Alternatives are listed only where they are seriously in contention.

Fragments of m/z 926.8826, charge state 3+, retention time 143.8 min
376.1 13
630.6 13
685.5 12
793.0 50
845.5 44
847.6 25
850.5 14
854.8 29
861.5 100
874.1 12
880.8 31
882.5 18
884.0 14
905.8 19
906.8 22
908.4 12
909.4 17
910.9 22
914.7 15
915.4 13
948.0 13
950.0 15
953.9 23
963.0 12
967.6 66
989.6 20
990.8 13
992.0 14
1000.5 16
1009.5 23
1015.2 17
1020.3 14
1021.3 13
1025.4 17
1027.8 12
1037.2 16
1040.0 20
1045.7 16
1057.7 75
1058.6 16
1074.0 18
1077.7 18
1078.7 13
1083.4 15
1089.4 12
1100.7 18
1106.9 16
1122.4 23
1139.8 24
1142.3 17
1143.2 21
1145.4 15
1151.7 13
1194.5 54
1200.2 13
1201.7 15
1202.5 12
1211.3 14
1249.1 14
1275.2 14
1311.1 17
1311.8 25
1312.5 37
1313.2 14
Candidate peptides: {"[TMT6plex]-QQVH[Oxidation]VELDVAK[TMT6plex]PDLTAALK[TMT6plex]": 0.60}
Ions assigned: 861.5 b(11)^2+, 1057.7 y(8), 967.6 b(13)^2+, 1194.5 b(8), 793.0 y(11)^2+, 845.5 y(6), 1015.2 b(14)-H2O^2+, 1058.6 y(8) M+1, 850.5 y(12)^2+, 1211.3 y(18)^2+, 376.1 y(1)

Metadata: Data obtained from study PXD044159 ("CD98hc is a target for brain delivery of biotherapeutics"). The sample derives from Homo sapiens. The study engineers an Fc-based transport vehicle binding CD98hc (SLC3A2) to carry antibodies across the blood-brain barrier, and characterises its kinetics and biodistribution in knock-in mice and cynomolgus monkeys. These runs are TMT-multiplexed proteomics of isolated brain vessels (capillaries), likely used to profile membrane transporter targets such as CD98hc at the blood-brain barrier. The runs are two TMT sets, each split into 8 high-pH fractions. The digest was prepared with trypsin. Tandem mass spectra were obtained on Orbitrap Fusion by means of CID fragmentation. Expect fragment mass errors of up to 0.5 m/z.